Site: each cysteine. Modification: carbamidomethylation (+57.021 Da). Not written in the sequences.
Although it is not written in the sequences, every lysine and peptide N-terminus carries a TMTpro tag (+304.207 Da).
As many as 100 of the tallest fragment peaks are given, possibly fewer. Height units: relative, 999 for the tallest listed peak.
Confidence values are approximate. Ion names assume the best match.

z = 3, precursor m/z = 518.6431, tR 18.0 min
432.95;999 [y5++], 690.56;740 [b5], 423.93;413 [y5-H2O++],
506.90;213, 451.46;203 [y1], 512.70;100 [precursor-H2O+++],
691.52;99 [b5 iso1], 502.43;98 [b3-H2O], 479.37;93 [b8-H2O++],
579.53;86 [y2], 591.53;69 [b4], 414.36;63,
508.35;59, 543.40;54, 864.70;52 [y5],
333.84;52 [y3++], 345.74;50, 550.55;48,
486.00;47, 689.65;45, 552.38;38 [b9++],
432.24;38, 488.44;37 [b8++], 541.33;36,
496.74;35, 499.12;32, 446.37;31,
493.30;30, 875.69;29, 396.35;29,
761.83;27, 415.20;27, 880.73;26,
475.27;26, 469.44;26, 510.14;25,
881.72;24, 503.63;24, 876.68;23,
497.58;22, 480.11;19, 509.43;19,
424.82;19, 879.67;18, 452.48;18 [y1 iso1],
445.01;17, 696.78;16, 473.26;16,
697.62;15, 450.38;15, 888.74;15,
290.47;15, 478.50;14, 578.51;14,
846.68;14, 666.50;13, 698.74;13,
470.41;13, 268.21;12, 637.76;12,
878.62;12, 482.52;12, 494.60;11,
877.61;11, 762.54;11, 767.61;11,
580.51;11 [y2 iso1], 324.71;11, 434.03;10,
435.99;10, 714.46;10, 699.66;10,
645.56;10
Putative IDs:
  GGTAVPTSQK (almost certain, 98%)
Molecular formula: C55[13C]14H118N14[15N]4O21
Precursor mass error: +0.3 ppm
Explained intensity: 67%
Backbone bonds with an ion: 5 of 9
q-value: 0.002
Source protein: Mitochondrial import inner membrane translocase subunit Tim21 (TIMM21, Q9BVV7)
Neutral mass: 1552.907 Da

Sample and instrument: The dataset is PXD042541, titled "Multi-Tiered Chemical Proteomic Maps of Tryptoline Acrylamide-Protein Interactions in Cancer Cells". The analysed material came from Homo sapiens. Sample conditions: strain: Ramos; material: cells. Protease for the digest: trypsin. Fragmentation = CID. Fragment tolerance: 0.5 m/z.